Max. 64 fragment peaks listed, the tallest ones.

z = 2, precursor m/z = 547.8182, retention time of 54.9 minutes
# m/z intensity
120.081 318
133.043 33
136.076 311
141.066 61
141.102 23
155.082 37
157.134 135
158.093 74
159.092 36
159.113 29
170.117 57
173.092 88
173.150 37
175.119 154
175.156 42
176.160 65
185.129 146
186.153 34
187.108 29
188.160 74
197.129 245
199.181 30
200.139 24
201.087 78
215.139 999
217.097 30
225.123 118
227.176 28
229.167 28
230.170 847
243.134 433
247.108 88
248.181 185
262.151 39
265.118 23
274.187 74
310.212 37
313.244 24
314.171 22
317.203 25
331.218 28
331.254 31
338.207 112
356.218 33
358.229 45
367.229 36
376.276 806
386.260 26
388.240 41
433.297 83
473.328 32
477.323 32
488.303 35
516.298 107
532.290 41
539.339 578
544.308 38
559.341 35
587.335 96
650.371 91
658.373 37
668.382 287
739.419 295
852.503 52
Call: ELLAEYK(tmt) [98%]
Modifications: a TMT 6/10/11-plex tag on K7 | Error: -0.3 ppm | Protein: Sulfite oxidase, mitochondrial (Suox, Q8R086) | Protein positions: 151-157 | Organism: Mus musculus | Observed mass: 1093.622 Da | Residues the ladder does not order: E1-L2
Fragment matches: y1 at 376.276; y2 at 539.339; y3 at 668.382; y4 at 739.419; y5 at 852.503; b2 at 243.134; b3 at 356.218; y3-H2O at 650.371; b2-H2O at 225.123; b3-H2O at 338.207; a2 at 215.139; internal LA-CO at 157.134; internal AE-CO at 173.092; internal LA at 185.129; internal LL-CO at 199.181; internal AE at 201.087; internal LL at 227.176; internal LAE at 314.171; immonium Y at 136.076; tag ion at 230.170

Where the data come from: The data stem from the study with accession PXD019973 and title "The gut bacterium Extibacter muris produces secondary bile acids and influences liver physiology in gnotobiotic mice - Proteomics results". Taxon: Mus musculus. The sample: material: liver. Cleavage enzyme: trypsin. Data were collected on Q Exactive HF.